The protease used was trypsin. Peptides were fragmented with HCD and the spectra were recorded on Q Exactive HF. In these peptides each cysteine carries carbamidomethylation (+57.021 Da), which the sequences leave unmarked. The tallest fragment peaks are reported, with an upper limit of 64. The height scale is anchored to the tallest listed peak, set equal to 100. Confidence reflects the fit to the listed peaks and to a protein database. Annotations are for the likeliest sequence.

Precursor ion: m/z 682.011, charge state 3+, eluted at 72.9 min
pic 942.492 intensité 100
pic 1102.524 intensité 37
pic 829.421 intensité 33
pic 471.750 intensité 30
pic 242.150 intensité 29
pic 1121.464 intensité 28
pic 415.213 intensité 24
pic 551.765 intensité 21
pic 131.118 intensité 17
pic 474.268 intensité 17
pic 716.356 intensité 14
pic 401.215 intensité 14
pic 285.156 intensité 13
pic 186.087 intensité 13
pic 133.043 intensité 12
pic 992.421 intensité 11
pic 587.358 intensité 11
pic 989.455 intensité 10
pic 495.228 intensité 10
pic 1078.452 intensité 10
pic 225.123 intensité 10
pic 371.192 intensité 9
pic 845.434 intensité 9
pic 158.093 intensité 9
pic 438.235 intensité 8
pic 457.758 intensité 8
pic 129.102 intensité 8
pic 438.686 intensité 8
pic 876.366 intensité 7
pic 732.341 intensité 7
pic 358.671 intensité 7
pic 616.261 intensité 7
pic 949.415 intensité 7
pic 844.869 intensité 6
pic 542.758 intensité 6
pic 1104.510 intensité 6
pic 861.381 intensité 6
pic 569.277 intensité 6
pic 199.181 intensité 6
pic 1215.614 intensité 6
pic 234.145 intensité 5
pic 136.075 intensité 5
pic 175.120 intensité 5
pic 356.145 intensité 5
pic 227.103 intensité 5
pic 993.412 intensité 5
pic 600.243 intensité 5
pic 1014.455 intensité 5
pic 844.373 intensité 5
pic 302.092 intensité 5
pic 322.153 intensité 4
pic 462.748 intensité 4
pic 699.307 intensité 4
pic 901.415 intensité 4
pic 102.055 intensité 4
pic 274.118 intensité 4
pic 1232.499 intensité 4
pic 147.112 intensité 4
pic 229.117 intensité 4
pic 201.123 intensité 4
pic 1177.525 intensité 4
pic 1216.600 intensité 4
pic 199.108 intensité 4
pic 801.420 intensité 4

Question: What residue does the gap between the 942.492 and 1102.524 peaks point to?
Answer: With a residue mass of 160.031, cysteine (C) with carbamidomethylation matches the gap of 160.032.

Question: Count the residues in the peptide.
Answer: It has 17 residues.

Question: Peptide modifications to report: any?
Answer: No.

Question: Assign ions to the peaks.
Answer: 942.49 b8, 1102.52 b9, 829.42 b7, 471.75 b8(2+), 415.21 b7(2+), 551.77 b9(2+), 474.27 y4, 133.04 immonium C(cam), 587.36 y5, 845.43 y7, 158.09 y1-NH3, 358.67 b6(2+), 542.76 b9-H2O(2+), 569.28 b5-H2O, 1215.61 y10, 136.08 immonium Y, 175.12 y1, 356.15 int. PEE, 227.10 int. PE, 462.75 b8-H2O(2+), 699.31 b6-NH3, 102.06 immonium E, 199.11 int. PE-CO, 801.42 a7

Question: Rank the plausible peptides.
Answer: HKGTYEIICPEEIGLER, probability 99%
Probable second peptide in the scan: NAVESYVYDM(ox)R (2+, m/z 681.80): 186.09 b2, 285.16 b3, 322.15 y2, 600.24 y4, 1078.45 y8, 1177.53 y9